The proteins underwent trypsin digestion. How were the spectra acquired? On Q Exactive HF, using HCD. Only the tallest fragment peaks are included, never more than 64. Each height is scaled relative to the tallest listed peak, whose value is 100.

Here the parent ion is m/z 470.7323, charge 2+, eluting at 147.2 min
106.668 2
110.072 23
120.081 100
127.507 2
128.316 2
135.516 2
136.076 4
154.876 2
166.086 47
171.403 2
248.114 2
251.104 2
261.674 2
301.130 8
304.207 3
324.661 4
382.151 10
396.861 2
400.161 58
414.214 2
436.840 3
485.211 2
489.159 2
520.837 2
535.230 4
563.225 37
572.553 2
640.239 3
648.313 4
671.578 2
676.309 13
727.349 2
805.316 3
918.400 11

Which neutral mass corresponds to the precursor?
It comes to 939.450 Da, via (m/z − 1.00728) × 2.

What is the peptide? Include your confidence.
DFHYIVF
Assignment confidence: 0.90
Could also be: none in contention

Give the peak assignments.
166.086 = y1 +F; 400.161 = b3 +DFH; 563.225 = b4 +Y; 676.309 = b5 +I; 382.151 = b3-18; 535.230 = a4; 648.313 = a5; 301.130 = int. HY; 414.214 = int. HYI; 110.072 = H immonium; 120.081 = F immonium; 136.076 = Y immonium

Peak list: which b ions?
b3, b4 and b5.

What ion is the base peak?
What appears at m/z 120.081 is F immonium, namely the immonium ion of phenylalanine.

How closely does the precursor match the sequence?
Against the calculated m/z of 470.7318, the error is +1.1 ppm.